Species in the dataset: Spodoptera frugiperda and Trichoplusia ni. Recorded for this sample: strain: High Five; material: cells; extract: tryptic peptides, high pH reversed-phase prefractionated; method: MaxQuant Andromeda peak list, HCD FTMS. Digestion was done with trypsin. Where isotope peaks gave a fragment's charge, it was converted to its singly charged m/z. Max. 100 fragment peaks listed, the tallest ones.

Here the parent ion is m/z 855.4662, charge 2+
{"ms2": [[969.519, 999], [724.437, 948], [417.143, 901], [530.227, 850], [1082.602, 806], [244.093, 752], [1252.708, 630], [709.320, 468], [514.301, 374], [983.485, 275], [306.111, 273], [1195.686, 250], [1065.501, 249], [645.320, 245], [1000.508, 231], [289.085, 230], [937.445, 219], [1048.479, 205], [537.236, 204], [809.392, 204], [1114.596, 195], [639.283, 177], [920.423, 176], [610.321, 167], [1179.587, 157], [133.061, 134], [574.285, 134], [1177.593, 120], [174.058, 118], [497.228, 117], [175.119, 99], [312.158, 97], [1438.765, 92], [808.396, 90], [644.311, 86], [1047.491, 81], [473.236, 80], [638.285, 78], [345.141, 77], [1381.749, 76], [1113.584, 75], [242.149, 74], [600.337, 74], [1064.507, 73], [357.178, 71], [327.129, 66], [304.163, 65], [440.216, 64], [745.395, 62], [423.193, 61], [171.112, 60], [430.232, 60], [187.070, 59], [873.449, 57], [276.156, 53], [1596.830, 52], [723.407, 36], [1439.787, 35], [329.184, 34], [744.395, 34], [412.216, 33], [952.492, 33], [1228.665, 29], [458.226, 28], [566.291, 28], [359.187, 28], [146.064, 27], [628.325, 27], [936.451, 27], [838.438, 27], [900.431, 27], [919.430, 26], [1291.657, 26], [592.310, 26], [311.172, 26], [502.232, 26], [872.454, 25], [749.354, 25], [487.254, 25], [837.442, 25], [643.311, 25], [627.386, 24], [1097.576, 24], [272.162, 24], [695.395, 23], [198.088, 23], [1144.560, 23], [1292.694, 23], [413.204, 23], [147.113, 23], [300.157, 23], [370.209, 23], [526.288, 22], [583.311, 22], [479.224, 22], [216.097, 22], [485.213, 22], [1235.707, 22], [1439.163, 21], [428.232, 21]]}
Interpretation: IGTGEGLLNMPLPIER 99%
PTMs: none; Chemical formula: C75H128N20O23S; Theoretical neutral mass: 1708.9182 Da; Bond coverage: 13 of 15; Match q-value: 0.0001; From protein: FAD-dependent oxidoreductase domain-containing protein 1 (LOC113501368, A0A7E5WCZ6); Position in protein: 290-305; Protein's organism: Trichoplusia ni; Neutral mass: 1708.918 Da; Stretches of unproven order: N9-M10, P13-I14
Annotation:
b2 171.11
y1 175.12
int GTG-H2O 198.09
int GTG 216.10
int GEG 244.09
b3 272.16
int EGL 300.16
y2 304.16
b4-H2O 311.17
b4 329.18
int GTGE 345.14
int GEGL 357.18
a5 430.23
b5-H2O 440.22
b5 458.23
b6-H2O 497.23
y4 514.30
a7 600.34
b7-H2O 610.32
y5 627.39
b7 628.33
b8-H2O 723.41
y6 724.44
b9-H2O 837.44
b9-NH3 838.44
y8-NH3 952.49
y8 969.52
y9 1082.60
b12-NH3 1179.59
y10 1195.69
y11 1252.71
y12 1381.75
y13 1438.77
y15 1596.83